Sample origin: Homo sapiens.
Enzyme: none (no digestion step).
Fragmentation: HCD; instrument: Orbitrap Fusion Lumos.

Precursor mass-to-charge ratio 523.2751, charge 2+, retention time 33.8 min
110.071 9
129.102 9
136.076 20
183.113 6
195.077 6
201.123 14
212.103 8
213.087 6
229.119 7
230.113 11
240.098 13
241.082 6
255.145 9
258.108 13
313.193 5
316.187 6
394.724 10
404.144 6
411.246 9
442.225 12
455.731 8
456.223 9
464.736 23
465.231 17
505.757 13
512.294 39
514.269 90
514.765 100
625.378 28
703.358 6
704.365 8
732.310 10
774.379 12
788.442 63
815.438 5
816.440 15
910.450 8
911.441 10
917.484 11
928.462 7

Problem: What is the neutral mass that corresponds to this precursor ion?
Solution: 1044.536 Da [(m/z − 1.00728) × 2].

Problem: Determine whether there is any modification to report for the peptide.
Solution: No, there is none to report.

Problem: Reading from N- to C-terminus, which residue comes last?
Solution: Valine (V)

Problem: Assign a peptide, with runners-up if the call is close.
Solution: QEYLTRHV
Confidence in the match: secure
Alternatives: none

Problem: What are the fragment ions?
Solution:
y(2) 255.145
y(3) 411.246
y(4) 512.294
y(5) 625.378
y(5)^2 313.193
y(6) 788.442
y(6)^2 394.724
y(7) 917.484
b(2) 258.108
b(7) 928.462
b(7)^2 464.736
b(2)-H2O 240.098
b(2)-NH3 241.082
b(3)-NH3 404.144
b(6)-NH3 774.379
b(7)-H2O 910.450
b(7)-NH3 911.441
b(7)-H2O^2 455.731
b(7)-NH3^2 456.223
a(2) 230.113
precursor-H2O^2 514.269
precursor-NH3^2 514.765
Imm-H 110.071
Imm-Y 136.076

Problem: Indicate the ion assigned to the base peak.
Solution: At m/z 514.765 the ion is precursor-NH3^2, which denotes the whole peptide after loss of ammonia.

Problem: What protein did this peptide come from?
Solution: TGF-beta receptor type-2 (TGFBR2, P37173), residues 334 to 341.

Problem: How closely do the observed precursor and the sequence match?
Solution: Computed m/z 523.2749, giving +0.4 ppm error.